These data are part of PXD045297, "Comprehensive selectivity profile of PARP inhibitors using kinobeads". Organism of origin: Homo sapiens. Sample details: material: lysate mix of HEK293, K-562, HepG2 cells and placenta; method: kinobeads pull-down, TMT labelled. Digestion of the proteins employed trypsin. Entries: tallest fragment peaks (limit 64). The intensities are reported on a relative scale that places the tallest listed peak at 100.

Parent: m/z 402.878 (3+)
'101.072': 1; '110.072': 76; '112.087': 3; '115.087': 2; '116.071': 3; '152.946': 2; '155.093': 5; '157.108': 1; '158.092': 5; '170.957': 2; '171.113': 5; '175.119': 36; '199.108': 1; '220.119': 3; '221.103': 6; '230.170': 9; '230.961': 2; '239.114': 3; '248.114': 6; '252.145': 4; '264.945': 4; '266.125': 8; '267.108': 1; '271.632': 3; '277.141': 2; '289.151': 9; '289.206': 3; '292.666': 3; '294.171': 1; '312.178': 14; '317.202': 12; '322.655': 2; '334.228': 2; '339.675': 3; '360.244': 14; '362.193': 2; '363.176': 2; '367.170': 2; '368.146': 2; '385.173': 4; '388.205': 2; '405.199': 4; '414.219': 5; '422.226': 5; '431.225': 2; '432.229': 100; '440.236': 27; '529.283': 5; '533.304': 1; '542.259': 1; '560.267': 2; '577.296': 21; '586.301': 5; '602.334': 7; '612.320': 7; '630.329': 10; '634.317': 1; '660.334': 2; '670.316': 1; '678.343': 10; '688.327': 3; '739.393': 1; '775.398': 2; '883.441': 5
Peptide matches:
1. [+229.1629]-SDPTHQHR, probability 99%
Formula: C47[13C]4H80N17[15N]O16; Calculated mass: 1205.6104 Da; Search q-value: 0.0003; Protein's organism: Homo sapiens; Measured neutral mass: 1205.612 Da
Identified fragments: Q immonium 101.072, H immonium 110.072, R-NH3 immonium 112.087, y1-H2O 157.108, y1-NH3 158.092, internal PT-CO 171.113, y1 175.119, internal PT 199.108, internal TH-H2O 221.103, whole tag 230.170, internal TH 239.114, internal HQ 266.125, y4^2 289.151, a1 289.206, y2 312.178, b1 317.202, y5^2 339.675, internal THQ 367.170, y6^2 388.205, b2-H2O 414.219, y3-H2O 422.226, b2 432.229, y3 440.236, b3 529.283, y4-NH3 560.267, y4 577.296, a4 602.334, b4-H2O 612.320, b4 630.329, y5-H2O 660.334, y5 678.343, y6 775.398